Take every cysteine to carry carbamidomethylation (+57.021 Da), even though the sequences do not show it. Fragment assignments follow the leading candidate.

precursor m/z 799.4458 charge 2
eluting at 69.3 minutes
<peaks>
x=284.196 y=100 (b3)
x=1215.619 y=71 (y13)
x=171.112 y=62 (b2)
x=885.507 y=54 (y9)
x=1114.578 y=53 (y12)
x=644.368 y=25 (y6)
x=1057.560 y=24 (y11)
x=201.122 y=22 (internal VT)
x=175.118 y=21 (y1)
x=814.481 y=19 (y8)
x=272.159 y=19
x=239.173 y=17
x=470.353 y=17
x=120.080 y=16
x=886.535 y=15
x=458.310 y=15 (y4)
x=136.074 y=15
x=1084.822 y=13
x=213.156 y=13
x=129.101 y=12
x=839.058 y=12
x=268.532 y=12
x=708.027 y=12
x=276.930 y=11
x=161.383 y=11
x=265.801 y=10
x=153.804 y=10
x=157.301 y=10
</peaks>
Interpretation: VALVTGGN[Deamidated]AGIGEAIVR (almost certain)
PTMs: deamidation on N8
Chemical formula: C69H120N20O23
Theoretical neutral mass: 1596.8835 Da
Share of listed intensity explained: 67%
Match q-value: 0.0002
Organism: Nitrospira moscoviensis
Neutral mass: 1596.877 Da

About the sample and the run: The biological material was derived from Nitrospira moscoviensis. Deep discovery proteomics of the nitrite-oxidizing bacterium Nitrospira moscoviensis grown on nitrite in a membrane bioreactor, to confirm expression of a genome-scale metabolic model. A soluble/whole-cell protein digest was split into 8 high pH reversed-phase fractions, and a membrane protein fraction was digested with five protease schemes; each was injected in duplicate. Sample conditions: run type: fraction series; strain: M-1; genome: NZ_CP011801.1; material: cells; medium: NOB mineral salts medium with nitrite; setting: membrane bioreactor, steady state; extract: soluble protein fraction, high pH reversed-phase fractionated; fraction: high pH fraction 5. The digesting enzyme was trypsin. Data were collected on Q Exactive.